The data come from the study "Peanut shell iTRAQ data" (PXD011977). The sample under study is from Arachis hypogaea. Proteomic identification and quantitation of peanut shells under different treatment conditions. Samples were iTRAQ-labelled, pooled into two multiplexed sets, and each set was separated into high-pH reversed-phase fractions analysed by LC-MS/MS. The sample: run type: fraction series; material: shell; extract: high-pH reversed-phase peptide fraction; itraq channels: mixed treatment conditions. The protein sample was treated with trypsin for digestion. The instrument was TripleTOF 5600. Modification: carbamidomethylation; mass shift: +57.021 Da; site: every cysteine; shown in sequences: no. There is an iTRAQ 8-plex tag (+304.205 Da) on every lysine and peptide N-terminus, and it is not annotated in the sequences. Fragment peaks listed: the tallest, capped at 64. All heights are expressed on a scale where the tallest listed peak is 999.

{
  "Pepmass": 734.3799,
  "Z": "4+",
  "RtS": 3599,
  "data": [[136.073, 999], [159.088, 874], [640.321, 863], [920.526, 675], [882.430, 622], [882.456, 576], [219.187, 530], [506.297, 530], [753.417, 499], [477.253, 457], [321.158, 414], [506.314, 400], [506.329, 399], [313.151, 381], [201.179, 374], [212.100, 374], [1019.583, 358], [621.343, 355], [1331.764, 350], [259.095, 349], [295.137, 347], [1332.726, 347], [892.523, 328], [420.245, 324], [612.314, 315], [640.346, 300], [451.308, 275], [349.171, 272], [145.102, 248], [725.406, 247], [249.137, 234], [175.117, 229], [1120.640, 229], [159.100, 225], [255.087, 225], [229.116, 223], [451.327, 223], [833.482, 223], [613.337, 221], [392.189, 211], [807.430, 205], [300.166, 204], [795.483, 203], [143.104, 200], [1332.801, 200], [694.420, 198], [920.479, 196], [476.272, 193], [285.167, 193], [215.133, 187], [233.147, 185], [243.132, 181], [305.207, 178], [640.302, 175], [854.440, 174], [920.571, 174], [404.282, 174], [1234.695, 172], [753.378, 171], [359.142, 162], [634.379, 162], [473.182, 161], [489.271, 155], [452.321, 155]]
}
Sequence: DGYIEWGDSYIPNTVSVIDFLAR
Estimated probability: 0.99
Molecular formula: C128[13C]7H200N31[15N]O41 | Theoretical neutral mass: 2933.4754 Da | Error: +5.1 ppm | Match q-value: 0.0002 | Measured neutral mass: 2933.490 Da
Ions assigned:
136.07 → Imm-Y
175.12 → y1
313.15 → internal-PNT
420.25 → b1
477.25 → b2
489.27 → internal-IDFL
506.31 → y4
621.34 → y5
640.32 → b3
753.42 → b4
833.48 → y7
882.46 → b5
920.53 → y8
1019.58 → y9
1120.64 → y10
1234.70 → y11
1331.76 → y12